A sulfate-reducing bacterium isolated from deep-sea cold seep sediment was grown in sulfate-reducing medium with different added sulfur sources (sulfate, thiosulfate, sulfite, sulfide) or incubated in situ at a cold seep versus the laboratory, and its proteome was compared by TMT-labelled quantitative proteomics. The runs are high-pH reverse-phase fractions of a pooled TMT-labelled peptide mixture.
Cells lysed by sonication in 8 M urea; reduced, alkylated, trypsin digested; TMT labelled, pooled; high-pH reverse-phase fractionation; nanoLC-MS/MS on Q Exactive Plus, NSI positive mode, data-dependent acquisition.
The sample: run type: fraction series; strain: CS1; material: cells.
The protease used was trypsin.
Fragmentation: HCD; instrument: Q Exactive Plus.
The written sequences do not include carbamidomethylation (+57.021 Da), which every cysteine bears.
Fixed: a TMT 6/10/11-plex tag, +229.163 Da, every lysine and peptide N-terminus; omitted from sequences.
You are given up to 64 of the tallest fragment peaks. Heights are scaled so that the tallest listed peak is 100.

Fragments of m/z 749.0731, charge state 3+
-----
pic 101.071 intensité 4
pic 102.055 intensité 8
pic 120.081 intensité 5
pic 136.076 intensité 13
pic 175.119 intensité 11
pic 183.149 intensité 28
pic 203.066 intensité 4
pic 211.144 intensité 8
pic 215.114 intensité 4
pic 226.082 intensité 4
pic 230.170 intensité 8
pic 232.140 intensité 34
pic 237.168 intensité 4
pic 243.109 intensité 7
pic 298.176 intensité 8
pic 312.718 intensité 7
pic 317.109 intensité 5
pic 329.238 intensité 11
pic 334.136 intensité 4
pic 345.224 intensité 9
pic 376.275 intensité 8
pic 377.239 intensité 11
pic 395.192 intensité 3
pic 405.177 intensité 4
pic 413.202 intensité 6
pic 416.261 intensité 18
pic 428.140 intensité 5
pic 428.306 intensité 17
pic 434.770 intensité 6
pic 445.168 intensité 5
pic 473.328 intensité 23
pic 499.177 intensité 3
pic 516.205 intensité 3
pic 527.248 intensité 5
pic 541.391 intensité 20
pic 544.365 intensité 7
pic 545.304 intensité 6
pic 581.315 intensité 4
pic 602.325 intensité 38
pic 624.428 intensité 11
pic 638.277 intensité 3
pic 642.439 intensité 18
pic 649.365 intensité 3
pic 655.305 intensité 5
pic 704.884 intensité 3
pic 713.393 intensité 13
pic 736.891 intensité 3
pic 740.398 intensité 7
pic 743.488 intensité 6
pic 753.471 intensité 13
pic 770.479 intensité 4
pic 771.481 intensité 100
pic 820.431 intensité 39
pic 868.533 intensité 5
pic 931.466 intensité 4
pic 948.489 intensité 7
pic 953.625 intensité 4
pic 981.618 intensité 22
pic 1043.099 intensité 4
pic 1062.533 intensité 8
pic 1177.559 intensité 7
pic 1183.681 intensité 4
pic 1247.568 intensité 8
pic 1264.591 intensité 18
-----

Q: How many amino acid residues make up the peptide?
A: 19 residues long.

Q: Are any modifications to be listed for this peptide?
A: None.

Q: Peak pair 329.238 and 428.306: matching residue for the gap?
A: The spacing comes out at 99.068. That corresponds to valine (V), residue mass 99.068.

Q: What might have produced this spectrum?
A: VVLTEPISDNQAFGEAIGR (firm)

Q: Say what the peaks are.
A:
771.48: b5
820.43: y8
602.33: y6
232.14: y2
183.15: int. PI-CO
981.62: b7
541.39: b3
642.44: b4
416.26: y4
1264.59: y12
428.31: b2
753.47: b5-H2O
329.24: b1
624.43: b4-H2O
175.12: y1
345.22: y3
211.14: int. PI
230.17: intact tag
298.18: int. PIS
1062.53: y10
102.06: immonium E
1247.57: y12-NH3
243.11: int. NQ
948.49: y9
1177.56: y11
743.49: a5
413.20: int. PISD
545.30: y5
120.08: immonium F
655.31: int. PISDNQ
868.53: b6
317.11: int. SDN
445.17: int. SDNQ
527.25: int. PISDN
1183.68: b9
203.07: int. SD
215.11: y2-NH3
931.47: y9-NH3
953.63: a7
405.18: int. AFGE
101.07: immonium Q

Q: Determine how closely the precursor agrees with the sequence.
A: The calculated value is m/z 749.0724, and the resulting error is +1.0 ppm.

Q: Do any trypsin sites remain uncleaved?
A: Count: 0.

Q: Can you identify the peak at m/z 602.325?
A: The m/z 602.325 peak is y6, meaning the last 6 residues (GEAIGR), charge 1+.

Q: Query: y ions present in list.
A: y1, y2, y3, y4, y5, y6, y8, y9, y10, y11 and y12.